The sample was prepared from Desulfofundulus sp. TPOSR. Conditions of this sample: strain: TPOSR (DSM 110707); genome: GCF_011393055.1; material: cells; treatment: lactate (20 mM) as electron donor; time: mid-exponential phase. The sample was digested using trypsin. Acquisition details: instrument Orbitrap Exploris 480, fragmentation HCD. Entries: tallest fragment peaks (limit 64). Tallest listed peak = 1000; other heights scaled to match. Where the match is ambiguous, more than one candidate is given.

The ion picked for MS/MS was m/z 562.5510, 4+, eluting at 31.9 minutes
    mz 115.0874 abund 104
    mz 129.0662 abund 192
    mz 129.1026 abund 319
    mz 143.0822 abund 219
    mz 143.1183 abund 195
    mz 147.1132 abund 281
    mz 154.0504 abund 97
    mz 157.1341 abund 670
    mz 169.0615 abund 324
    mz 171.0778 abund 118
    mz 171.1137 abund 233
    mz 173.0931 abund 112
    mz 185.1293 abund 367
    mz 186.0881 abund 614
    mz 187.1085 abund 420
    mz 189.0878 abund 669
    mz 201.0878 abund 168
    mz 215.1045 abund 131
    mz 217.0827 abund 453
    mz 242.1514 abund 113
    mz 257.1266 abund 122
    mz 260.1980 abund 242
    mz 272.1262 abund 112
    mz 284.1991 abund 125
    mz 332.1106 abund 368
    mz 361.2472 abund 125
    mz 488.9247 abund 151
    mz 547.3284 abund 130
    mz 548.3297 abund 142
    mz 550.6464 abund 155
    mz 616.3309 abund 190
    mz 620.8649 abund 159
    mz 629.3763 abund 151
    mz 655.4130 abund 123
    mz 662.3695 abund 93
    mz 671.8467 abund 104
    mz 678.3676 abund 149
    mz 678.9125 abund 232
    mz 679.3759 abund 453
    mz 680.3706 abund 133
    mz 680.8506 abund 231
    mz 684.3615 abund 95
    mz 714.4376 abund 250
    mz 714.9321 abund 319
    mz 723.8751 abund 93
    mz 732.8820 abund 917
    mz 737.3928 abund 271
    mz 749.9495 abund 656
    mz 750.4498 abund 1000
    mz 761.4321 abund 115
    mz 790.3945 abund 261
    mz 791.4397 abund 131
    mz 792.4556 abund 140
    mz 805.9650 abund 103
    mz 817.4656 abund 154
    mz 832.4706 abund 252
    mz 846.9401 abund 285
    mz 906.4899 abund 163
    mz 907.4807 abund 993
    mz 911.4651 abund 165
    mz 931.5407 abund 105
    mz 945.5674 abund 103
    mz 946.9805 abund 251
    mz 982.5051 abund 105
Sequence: AIVAAELDPTFRDELAEKMK [probable]
PTMs: none | Elemental formula: C99H163N25O32S | Stretches of unproven order: A1-I2, T10-M19
Matched peaks: 147.1132 y1 | 684.3615 y11²⁺ | 732.8820 y12²⁺ | 488.9247 y12³⁺ | 790.3945 y13²⁺ | 846.9401 y14²⁺ | 911.4651 y15²⁺ | 946.9805 y16²⁺ | 982.5051 y17²⁺ | 185.1293 b2 | 284.1991 b3 | 129.1026 y1-H2O | 723.8751 y12-H2O²⁺ | 157.1341 a2 | 242.1514 int VAA | 272.1262 int AAE